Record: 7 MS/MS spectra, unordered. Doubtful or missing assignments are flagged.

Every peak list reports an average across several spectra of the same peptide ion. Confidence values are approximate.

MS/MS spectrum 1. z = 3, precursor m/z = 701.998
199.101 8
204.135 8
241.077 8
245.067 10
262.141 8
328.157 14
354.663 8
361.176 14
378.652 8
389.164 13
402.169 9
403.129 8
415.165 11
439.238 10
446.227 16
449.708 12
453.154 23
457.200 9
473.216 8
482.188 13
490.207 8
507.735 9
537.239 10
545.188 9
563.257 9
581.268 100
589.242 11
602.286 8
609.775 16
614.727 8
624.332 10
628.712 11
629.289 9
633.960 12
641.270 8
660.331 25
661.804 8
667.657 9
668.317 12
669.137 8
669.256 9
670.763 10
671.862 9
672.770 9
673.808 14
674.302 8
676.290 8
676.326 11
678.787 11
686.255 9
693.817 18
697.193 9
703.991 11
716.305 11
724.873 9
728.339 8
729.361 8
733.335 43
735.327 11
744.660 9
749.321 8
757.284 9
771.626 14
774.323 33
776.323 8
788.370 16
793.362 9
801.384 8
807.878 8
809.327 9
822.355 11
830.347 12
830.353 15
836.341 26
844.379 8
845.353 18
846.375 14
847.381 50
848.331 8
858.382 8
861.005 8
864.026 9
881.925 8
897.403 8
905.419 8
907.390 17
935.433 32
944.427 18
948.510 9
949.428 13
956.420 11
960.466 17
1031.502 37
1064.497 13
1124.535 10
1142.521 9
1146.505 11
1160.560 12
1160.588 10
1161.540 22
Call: STAEEANAAVEALNGTEVGDR
P(correct): 0.99
Marked peaks: ANAA internal at 328.157, b4 at 389.164, y4 at 446.227, y10-NH3²⁺ at 507.735, b6 at 589.242, y6 at 676.326, b7-NH3 at 686.255, y7-NH3 at 716.305, y7 at 733.335, b8-NH3 at 757.284, b8 at 774.323, y8-NH3 at 830.353, b9 at 845.353, y8 at 847.381, b10 at 944.427, y19-H2O²⁺ at 949.428, y9 at 960.466, y10 at 1031.502, y11-H2O at 1142.521, y11 at 1160.560

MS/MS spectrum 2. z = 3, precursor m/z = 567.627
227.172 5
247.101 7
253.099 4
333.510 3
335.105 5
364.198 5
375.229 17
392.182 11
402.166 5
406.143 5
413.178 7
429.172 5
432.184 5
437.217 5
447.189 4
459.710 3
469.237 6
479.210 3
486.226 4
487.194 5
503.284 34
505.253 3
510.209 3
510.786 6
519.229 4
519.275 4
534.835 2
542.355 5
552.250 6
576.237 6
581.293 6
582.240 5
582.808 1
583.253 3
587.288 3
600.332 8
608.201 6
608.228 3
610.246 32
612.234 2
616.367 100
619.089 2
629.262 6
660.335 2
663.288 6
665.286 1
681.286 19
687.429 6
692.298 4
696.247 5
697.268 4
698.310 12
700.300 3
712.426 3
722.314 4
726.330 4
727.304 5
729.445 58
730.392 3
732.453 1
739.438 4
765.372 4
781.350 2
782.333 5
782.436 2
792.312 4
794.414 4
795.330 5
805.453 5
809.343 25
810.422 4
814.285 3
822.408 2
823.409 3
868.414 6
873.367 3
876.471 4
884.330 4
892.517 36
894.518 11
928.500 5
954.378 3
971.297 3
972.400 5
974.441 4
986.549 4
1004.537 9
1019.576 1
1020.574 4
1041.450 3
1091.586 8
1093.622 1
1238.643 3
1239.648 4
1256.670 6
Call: SMDLYAQYILQSLR
P(correct): 0.99
Marked peaks: IL internal at 227.172, y3 at 375.229, DLY internal at 392.182, b4-H2O at 429.172, b4 at 447.189, y4 at 503.284, y8²⁺ at 510.786, b5 at 610.246, y5 at 616.367, b6-H2O at 663.288, b6 at 681.286, y6-NH3 at 712.426, y6 at 729.445, a7 at 781.350, b7-NH3 at 792.312, b7 at 809.343, y7 at 892.517, b8-H2O at 954.378, b8 at 972.400, y8 at 1020.574, y9 at 1091.586

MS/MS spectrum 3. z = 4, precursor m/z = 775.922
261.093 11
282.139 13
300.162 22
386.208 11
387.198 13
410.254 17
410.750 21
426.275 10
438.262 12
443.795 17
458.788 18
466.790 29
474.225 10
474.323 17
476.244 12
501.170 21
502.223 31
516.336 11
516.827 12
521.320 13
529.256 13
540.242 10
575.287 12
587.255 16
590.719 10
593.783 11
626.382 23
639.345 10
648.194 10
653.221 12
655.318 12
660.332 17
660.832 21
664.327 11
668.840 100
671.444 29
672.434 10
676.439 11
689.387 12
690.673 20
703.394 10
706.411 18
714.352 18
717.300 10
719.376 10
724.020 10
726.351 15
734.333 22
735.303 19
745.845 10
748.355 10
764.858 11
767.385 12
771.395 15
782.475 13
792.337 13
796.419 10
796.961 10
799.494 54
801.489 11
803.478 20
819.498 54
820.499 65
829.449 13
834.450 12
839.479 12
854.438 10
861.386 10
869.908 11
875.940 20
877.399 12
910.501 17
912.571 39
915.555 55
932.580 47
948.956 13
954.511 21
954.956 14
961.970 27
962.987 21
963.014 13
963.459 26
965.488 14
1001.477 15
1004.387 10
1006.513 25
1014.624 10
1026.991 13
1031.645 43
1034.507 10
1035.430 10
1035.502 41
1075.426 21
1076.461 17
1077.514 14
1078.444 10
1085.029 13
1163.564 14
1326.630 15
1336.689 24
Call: QKPLAPALIVFGDSIVDPGNNN[Deamidated]DIHTIIK
P(correct): 0.80
Marked peaks: b8²⁺ at 410.254, b9²⁺ at 466.790, y4 at 474.323, b10²⁺ at 516.336, y12-NH3²⁺ at 660.332, y12-NH3²⁺ isotope at 660.832, y12²⁺ at 668.840, b7-NH3 at 689.387, y19³⁺ at 690.673, b7 at 706.411, y13²⁺ at 726.351, y14-NH3²⁺ at 767.385, prec-H2O⁴⁺ at 771.395, b8-H2O at 801.489, b8 at 819.498, y7 at 839.479, y16²⁺ at 875.940, b9-NH3 at 915.555, b9 at 932.580, y8 at 954.511, y18²⁺ at 961.970, b10-NH3 at 1014.624, y19-NH3²⁺ at 1026.991, b10 at 1031.645, y19²⁺ at 1035.502, y20²⁺ at 1085.029, y12 at 1336.689

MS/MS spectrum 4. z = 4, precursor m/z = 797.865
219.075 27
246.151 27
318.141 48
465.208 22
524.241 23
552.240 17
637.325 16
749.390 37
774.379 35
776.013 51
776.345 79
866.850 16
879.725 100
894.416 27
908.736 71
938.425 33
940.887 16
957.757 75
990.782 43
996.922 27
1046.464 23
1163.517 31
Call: SMVFSPVDPHVLFTAC[Carbamidomethyl]DDC[Carbamidomethyl]HVHIYDAR
P(correct): 0.90
Marked peaks: b2 at 219.075, y2 at 246.151, b3 at 318.141, b4 at 465.208, y4 at 524.241, b5 at 552.240, y5 at 637.325, y6 at 774.379, y19³⁺ at 776.013, y19³⁺ isotope at 776.345, y14²⁺ at 866.850, y22³⁺ at 879.725, y23³⁺ at 908.736, y24³⁺ at 957.757, y25³⁺ at 990.782, y16²⁺ at 996.922, y17²⁺ at 1046.464, y19²⁺ at 1163.517

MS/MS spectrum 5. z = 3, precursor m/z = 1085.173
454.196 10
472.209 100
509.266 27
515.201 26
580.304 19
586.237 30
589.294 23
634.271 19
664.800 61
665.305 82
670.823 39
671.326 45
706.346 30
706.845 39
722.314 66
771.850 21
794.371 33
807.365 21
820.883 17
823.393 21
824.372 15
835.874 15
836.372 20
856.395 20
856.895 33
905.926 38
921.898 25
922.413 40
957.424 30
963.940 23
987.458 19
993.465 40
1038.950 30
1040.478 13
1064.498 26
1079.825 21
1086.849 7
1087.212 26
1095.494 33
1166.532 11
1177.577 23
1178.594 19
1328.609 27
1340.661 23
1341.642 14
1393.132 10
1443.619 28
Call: QSQQPPQQAALYAN[Deamidated]GGAVDPGTSYDQASQFK
P(correct): 0.98
Marked peaks: b4-H2O at 454.196, b4 at 472.209, y4 at 509.266, y5 at 580.304, y12²⁺ at 664.800, y12²⁺ isotope at 665.305, y13²⁺ at 722.314, y14²⁺ at 771.850, b7 at 794.371, y15²⁺ at 807.365, y7 at 823.393, y16²⁺ at 835.874, y16²⁺ isotope at 836.372, y18²⁺ at 921.898, b8 at 922.413, y19²⁺ at 957.424, b9 at 993.465, y20²⁺ at 1038.950, b10 at 1064.498, y21²⁺ at 1095.494, y23²⁺ at 1166.532, b11 at 1177.577, b11 isotope at 1178.594, y12 at 1328.609, b12 at 1340.661, b12 isotope at 1341.642, y13 at 1443.619

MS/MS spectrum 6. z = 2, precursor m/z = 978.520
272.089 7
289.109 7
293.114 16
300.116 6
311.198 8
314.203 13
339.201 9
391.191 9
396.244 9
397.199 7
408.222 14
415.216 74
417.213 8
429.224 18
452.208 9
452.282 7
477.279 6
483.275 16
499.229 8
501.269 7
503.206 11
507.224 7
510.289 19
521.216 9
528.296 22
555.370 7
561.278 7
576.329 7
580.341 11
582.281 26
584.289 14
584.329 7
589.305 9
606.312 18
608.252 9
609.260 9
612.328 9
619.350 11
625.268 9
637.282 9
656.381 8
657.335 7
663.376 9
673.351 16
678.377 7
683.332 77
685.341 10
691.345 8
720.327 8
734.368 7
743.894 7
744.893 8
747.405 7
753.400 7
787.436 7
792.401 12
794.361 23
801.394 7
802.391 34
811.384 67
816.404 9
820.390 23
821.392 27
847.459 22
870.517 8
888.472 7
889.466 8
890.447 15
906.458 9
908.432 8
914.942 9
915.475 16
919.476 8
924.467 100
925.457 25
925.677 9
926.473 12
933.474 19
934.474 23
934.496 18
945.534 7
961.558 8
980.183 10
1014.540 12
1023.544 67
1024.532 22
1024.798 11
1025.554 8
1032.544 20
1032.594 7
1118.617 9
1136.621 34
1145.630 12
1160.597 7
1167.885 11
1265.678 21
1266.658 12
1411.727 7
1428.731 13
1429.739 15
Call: SVLDIYELVLQTSSNFK
P(correct): 0.99
Marked peaks: SSN internal at 289.109, YE internal at 293.114, y3-NH3 at 391.191, b4-H2O at 397.199, y3 at 408.222, b4 at 415.216, b5-H2O at 510.289, DIYE internal at 521.216, b5 at 528.296, y5 at 582.281, b6-H2O at 673.351, y6 at 683.332, b6 at 691.345, a7 at 792.401, y7-NH3 at 794.361, b7-H2O at 802.391, y7 at 811.384, b7 at 820.390, y8-H2O at 906.458, b8-H2O at 915.475, y8 at 924.467, y8 isotope at 925.457, y16-NH3²⁺ at 926.473, b8 at 933.474, b9-H2O at 1014.540, y9 at 1023.544, y9 isotope at 1024.532, b9 at 1032.544, y10-H2O at 1118.617, y10 at 1136.621, b10 at 1145.630, y11 at 1265.678, y12-NH3 at 1411.727, y12 at 1428.731, y12 isotope at 1429.739

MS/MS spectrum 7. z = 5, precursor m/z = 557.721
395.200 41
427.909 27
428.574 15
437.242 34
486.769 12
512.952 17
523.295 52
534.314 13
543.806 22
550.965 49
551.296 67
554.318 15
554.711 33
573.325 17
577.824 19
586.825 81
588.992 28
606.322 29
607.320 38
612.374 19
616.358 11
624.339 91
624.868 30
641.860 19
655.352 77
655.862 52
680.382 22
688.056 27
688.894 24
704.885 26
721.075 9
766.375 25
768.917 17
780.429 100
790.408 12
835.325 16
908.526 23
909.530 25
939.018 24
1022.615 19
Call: RTMAAIRTAISHVQNLIKGVTKGYR
P(correct): 0.99
Marked peaks: y3 at 395.200, b12³⁺ at 437.242, b9²⁺ at 486.769, b14³⁺ at 512.952, y4 at 523.295, b10-H2O²⁺ at 534.314, b15³⁺ at 550.965, b15³⁺ isotope at 551.296, prec-NH3⁵⁺ at 554.318, b11-H2O²⁺ at 577.824, b11²⁺ at 586.825, y5-H2O at 606.322, y5-NH3 at 607.320, y11-NH3²⁺ at 616.358, y5 at 624.339, y11²⁺ at 624.868, b12²⁺ at 655.352, b12²⁺ isotope at 655.862, y12-NH3²⁺ at 680.382, b19³⁺ at 688.056, y12²⁺ at 688.894, b13²⁺ at 704.885, b20³⁺ at 721.075, b14²⁺ at 768.917, y7 at 780.429, y8 at 908.526, y8 isotope at 909.530, b17²⁺ at 939.018

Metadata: Organism of origin: Zea mays. Fragmentation = CID.